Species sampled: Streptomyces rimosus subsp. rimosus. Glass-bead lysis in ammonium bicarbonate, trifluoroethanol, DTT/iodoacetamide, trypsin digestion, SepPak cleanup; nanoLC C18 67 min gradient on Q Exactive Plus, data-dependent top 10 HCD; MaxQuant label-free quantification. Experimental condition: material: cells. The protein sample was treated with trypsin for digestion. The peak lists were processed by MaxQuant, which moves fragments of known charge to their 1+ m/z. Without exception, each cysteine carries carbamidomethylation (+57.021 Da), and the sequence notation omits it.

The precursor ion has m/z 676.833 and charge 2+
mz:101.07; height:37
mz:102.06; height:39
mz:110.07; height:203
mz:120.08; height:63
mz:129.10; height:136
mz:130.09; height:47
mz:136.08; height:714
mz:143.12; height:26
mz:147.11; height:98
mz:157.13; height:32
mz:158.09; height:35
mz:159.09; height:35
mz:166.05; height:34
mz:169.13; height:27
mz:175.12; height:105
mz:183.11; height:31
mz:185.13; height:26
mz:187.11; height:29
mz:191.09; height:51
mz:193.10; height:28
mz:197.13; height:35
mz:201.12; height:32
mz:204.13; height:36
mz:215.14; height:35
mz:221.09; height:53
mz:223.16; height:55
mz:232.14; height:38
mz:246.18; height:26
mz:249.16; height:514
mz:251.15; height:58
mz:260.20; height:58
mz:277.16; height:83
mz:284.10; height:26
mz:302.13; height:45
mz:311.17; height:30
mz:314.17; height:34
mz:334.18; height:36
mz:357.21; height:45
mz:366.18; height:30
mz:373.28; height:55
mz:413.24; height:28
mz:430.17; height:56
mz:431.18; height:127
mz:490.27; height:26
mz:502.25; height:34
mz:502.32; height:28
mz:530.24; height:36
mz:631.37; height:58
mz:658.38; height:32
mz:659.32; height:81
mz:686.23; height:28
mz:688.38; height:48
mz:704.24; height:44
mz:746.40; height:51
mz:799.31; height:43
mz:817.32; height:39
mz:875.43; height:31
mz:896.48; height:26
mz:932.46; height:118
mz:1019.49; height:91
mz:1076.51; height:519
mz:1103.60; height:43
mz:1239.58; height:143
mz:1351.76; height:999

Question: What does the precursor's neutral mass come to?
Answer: 1351.651 Da = 2 × (m/z − 1.00728).

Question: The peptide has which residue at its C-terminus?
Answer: Lysine, written K.

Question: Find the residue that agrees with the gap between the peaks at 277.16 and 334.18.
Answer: Taking the difference yields 57.02, in agreement with glycine (G), residue mass 57.02.

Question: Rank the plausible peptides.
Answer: IYGSGEDEEILK (almost certain, 99%)

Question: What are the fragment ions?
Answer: 102.06 is imm(E), 129.10 is y1-H2O, 130.09 is y1-NH3, 136.08 is imm(Y), 147.11 is y1, 193.10 is internal-YG-CO, 221.09 is internal-YG, 249.16 is a2, 260.20 is y2, 277.16 is b2, 334.18 is b3, 373.28 is y3, 502.32 is y4, 530.24 is y10-NH3(2+), 631.37 is y5, 746.40 is y6, 875.43 is y7, 932.46 is y8, 1019.49 is y9, 1076.51 is y10, 1239.58 is y11

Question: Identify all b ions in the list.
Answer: b2 and b3.